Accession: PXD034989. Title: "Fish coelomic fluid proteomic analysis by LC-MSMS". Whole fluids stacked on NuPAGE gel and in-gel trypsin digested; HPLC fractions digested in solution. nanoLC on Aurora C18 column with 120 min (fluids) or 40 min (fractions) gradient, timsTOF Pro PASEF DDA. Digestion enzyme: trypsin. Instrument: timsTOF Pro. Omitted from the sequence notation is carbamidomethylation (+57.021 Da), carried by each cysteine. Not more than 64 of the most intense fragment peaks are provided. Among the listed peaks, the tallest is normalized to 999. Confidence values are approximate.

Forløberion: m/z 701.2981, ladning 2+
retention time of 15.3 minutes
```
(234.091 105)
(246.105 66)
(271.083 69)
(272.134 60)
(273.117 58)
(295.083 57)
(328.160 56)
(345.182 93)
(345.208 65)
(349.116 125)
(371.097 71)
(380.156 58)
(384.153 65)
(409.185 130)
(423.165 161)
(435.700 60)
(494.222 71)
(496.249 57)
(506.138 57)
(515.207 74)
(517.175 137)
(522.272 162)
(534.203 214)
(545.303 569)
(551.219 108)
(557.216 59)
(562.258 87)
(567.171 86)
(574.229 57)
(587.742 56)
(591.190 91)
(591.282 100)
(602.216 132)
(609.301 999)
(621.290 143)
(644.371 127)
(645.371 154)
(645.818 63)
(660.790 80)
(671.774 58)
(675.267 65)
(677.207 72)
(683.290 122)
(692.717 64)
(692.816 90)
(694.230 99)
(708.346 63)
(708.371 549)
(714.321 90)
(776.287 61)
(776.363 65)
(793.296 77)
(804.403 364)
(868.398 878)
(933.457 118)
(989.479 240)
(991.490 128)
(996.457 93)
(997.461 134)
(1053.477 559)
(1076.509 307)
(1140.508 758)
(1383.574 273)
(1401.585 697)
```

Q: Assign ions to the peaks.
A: 234.091 a2 | 273.117 internal SGQ | 349.116 b3 | 409.185 y3 | 517.175 b5-NH3 | 522.272 y4 | 534.203 b5 | 545.303 y5-CH4SO | 591.282 y5-H2O | 609.301 y5 | 621.290 y11²⁺ | 644.371 y6-CH4SO | 677.207 b6-NH3 | 694.230 b6 | 708.371 y6 | 793.296 b7 | 804.403 y7-CH4SO | 868.398 y7 | 989.479 y9-CH4SO | 996.457 y8 | 1053.477 y9 | 1076.509 y10-CH4SO | 1140.508 y10 | 1401.585 parent

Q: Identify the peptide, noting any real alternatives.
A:
1. CTSGQCVSISM[+15.9949]R, very strong, 99%

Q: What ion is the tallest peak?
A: Ion y5 is the peak at m/z 609.301: the last 5 residues (SISMR), charge 1+.